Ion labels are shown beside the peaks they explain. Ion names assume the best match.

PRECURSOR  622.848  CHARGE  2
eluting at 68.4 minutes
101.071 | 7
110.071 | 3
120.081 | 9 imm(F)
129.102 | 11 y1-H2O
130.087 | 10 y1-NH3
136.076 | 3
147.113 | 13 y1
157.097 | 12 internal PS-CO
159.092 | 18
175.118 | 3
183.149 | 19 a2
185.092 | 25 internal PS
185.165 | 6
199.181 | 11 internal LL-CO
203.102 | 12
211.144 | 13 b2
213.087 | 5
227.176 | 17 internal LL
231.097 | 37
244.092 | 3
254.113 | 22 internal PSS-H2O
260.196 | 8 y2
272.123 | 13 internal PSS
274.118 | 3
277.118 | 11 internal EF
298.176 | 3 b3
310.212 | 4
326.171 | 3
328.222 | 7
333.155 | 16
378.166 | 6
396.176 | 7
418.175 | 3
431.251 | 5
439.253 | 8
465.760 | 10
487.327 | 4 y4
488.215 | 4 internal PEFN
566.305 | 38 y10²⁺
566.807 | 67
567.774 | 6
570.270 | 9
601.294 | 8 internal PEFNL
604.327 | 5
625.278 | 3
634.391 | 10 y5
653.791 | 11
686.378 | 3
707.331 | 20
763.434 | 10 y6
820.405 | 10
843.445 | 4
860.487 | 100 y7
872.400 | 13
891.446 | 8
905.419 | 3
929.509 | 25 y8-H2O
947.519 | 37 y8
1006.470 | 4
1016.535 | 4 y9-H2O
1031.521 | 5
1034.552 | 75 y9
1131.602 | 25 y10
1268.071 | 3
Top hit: IPSSPEFNLLK (99%)
Chemical formula: C58H93N13O17; Bond coverage: 9 of 10; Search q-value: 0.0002; Protein match: Dynein heavy chain at 16F (Dhc16F, Q9VWZ3); Location: 2965-2975; Species: Drosophila melanogaster; Order not shown by the fragments: N8-L9
Probable co-eluting peptide: GSDWLGDQDAIHYMTR [z=3] - 175.118 y1, 570.270 y4, 707.331 y5, 891.446 y7, 1006.470 y8

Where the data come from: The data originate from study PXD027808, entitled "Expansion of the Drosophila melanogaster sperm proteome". Sample origin: Drosophila melanogaster. Conditions of this sample: strain: w1118; material: sperm from seminal vesicles; time: 7 days old; medium: cornmeal medium. The peptides come from proteins digested with trypsin. Run on Q Exactive.